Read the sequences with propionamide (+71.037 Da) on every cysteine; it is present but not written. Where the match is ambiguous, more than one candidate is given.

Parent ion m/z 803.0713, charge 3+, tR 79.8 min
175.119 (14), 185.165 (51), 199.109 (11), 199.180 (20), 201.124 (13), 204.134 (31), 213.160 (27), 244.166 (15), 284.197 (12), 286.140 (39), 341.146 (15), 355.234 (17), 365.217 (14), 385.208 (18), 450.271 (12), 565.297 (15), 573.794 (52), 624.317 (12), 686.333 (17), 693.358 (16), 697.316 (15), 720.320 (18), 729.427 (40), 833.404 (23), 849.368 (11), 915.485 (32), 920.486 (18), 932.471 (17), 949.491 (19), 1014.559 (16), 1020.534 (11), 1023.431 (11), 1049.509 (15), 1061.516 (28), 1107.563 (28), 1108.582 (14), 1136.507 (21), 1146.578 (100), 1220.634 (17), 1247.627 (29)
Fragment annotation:
| m/z | ion |
|---|---|
| 204.134 | y2 |
| 450.271 | y4 |
| 565.297 | y5 |
| 693.358 | y6 |
| 920.486 | y8 |
| 1146.578 | y10 |
| 573.794 | y10++ |
| 1247.627 | y11 |
| 624.317 | y11++ |
| 213.160 | b2 |
| 686.333 | b7 |
| 833.404 | b8 |
| 932.471 | b9 |
| 1061.516 | b10 |
| 185.165 | a2 |
| 199.109 | internal TP |
| 201.124 | internal VT |
| 341.146 | internal PEN |
| 697.316 | internal PENLQD |
Match: IVSGEAEFVEVTPENLQDFVGK (confident, 99%)
Modified residues: none
Molecular formula: C108H167N25O37
Precursor error: -1.4 ppm
Matched intensity: 55%
Source protein: Lon protease homolog, mitochondrial (LONP1, Q59HJ6)
Taxon: Bos taurus

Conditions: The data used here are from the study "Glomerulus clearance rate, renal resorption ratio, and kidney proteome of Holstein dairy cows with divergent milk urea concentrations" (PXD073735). Source organism: Bos taurus. Sample conditions: strain: German Holstein; material: kidney cortex and medulla; medium: total mixed ration, 15% crude protein. Enzymatic digestion was performed using trypsin. MS/MS acquired on Q Exactive HF.